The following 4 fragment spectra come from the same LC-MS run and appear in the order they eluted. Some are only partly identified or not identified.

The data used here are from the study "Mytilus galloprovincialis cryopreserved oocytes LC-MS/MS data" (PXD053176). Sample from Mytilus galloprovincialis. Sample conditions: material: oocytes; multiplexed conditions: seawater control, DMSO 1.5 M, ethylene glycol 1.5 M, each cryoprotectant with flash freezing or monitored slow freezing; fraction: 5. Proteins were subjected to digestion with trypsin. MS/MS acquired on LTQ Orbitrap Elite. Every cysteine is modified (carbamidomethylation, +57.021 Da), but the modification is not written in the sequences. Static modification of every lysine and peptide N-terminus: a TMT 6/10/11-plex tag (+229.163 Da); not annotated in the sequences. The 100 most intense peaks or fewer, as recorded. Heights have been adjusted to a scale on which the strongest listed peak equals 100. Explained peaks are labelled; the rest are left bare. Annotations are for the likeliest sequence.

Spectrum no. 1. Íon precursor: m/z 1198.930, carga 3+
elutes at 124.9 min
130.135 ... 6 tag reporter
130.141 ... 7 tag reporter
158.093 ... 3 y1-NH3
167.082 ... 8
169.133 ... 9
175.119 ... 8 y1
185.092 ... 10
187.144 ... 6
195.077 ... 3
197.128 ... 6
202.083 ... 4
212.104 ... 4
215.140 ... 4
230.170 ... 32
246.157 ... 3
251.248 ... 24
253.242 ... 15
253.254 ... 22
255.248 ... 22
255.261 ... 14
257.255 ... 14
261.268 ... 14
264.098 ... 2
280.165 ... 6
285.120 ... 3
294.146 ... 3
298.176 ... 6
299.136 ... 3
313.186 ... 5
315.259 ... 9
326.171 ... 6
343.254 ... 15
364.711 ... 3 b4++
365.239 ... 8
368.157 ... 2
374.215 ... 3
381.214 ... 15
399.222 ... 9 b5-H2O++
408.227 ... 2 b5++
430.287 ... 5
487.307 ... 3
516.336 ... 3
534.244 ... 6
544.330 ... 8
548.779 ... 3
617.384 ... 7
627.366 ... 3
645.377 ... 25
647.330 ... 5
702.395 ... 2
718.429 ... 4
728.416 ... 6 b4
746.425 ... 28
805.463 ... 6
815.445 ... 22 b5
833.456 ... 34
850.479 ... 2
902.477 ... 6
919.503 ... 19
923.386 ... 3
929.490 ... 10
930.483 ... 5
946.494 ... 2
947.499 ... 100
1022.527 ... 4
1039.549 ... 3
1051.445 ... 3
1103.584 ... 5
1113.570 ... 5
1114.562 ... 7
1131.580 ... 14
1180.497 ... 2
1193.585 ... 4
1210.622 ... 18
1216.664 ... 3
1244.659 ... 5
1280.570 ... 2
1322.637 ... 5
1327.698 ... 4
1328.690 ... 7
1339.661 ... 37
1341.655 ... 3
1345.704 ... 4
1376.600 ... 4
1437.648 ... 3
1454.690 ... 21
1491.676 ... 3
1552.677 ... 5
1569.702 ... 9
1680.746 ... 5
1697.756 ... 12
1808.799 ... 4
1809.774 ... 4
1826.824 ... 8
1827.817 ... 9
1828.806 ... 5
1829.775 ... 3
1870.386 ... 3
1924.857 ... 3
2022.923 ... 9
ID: VRENSPGMYSLEWCPTEIGDHLATIYLGR with an M+1 precursor (0.50); else RTKSTPSSSTGPTGAATGDNYM[+15.9949]YIETSSPR (0.15)
Different peptides fit this precursor.
Precursor neutral mass: 3593.768 Da (M+1 peak)

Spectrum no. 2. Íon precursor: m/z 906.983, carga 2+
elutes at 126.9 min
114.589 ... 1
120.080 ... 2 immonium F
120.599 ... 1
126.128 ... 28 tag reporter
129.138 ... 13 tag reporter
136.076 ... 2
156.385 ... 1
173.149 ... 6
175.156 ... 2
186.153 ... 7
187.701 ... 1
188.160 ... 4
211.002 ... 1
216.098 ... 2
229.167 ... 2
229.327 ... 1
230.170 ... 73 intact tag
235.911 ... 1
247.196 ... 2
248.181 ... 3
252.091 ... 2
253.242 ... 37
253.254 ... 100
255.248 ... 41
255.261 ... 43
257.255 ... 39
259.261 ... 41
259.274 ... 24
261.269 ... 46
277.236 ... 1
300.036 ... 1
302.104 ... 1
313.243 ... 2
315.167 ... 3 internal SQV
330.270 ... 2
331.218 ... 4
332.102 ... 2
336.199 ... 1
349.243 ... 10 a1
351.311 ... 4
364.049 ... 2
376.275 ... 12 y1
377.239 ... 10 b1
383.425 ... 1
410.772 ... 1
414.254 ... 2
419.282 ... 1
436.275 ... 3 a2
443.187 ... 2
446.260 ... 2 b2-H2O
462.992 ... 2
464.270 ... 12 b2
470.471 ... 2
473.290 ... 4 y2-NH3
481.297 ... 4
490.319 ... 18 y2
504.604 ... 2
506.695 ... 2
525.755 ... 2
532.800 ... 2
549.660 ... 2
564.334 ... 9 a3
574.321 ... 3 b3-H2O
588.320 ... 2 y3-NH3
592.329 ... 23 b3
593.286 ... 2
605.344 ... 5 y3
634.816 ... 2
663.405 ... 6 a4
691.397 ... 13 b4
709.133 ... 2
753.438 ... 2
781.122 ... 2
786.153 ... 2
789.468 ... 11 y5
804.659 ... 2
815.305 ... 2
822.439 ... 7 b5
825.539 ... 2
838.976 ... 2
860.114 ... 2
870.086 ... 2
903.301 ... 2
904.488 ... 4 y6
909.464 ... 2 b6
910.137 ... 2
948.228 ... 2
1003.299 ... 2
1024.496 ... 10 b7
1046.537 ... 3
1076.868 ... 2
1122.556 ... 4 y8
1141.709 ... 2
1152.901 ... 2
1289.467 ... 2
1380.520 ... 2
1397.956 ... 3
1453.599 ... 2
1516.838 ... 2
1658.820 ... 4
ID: FSQVMSN[+0.9840]ALDNK (0.99)
Formula: C73[13C]8H131N17[15N]2O25S | Precursor neutral mass: 1811.951 Da

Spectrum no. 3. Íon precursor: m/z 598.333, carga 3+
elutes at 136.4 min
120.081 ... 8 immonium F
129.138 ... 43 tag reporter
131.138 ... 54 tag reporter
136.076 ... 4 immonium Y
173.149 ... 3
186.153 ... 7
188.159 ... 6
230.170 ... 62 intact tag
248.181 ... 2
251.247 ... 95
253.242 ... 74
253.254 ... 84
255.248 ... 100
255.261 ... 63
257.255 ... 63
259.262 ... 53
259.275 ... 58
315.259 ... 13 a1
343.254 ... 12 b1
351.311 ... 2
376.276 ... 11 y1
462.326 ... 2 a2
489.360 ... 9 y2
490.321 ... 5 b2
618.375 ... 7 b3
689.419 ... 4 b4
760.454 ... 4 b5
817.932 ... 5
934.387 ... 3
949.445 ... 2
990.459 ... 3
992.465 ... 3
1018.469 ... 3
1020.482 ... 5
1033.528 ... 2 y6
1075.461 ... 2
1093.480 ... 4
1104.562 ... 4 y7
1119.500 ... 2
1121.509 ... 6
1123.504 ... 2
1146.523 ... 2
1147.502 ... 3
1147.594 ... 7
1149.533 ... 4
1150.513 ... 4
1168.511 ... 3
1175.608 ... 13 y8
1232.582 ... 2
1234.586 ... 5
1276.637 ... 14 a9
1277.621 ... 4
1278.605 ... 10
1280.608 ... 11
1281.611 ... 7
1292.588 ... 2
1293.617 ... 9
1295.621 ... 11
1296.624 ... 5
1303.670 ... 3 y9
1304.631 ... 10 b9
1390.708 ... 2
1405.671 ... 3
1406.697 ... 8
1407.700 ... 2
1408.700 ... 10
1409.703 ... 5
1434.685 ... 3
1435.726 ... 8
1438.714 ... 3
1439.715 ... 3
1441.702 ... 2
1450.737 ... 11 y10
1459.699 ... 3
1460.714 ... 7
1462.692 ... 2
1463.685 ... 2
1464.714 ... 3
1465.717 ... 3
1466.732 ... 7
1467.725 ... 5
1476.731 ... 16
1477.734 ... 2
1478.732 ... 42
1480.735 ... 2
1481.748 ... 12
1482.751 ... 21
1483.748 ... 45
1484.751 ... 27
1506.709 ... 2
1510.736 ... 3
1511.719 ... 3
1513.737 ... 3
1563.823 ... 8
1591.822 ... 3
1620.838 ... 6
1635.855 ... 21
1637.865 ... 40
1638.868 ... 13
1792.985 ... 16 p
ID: LFQAAYTEEIK + a sodium ion in place of a proton (+21.982 Da) (site open) (0.40)
Precursor neutral mass: 1791.977 Da

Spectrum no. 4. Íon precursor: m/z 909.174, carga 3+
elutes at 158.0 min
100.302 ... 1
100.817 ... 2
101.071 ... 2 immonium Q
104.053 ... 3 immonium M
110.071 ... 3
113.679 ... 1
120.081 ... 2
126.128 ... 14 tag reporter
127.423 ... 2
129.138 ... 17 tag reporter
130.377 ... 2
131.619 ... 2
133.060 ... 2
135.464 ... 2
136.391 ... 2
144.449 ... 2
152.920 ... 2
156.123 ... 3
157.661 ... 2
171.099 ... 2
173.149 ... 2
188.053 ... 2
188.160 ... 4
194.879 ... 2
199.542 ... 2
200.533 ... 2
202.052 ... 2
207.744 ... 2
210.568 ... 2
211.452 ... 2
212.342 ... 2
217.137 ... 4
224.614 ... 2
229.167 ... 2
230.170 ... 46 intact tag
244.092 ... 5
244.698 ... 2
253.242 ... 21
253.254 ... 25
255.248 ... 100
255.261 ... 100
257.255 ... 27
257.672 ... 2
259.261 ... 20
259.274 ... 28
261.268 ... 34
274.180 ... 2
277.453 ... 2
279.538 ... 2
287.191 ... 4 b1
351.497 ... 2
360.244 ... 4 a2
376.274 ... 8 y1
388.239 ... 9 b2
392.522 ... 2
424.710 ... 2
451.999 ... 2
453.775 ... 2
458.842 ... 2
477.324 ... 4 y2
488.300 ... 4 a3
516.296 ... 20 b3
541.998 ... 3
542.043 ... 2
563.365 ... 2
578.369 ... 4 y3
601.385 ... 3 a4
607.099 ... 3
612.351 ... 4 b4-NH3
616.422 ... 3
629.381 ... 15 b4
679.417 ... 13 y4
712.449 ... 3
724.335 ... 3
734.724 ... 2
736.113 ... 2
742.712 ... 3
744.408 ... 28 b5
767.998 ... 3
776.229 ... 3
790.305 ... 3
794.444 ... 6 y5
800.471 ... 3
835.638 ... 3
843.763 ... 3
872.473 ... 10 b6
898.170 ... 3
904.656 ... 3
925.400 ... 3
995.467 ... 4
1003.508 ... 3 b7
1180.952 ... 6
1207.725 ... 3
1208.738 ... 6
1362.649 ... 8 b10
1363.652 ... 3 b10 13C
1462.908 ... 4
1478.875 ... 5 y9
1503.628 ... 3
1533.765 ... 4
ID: GTQLN[+0.9840]QMMIDVLKDTTTK (0.99)
Formula: C109[13C]12H208N25[15N]3O37S2 | Precursor neutral mass: 2724.500 Da